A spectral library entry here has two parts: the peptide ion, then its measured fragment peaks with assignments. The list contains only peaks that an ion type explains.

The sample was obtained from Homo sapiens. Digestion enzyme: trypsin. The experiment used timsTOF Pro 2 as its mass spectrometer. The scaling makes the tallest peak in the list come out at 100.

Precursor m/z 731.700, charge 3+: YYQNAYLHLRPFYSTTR
(299.141,5.15) "a(2)"
(327.135,2.65) "b(2)"
(455.194,3.10) "b(3)"
(514.270,1.56) "y(8)^2"
(569.236,1.80) "b(4)"
(640.269,4.23) "b(5)"
(933.983,2.57) "y(15)^2"
(1140.604,5.54) "y(9)"
(1277.674,7.68) "y(10)"
(1322.652,2.99) "b(10)"
(1390.760,10.76) "y(11)"
(1553.806,18.96) "y(12)"
(1624.851,18.07) "y(13)"
(1721.875,1.69) "y(14)-NH3"
(1738.896,39.28) "y(14)"
(1848.945,3.49) "y(15)-H2O"
(1849.931,33.28) "y(15)-NH3"
(1866.959,65.53) "y(15)"
(2012.978,2.56) "y(16)-NH3"
(2030.027,34.16) "y(16)"
(2193.079,100.00) "precursor"
Probability: 99%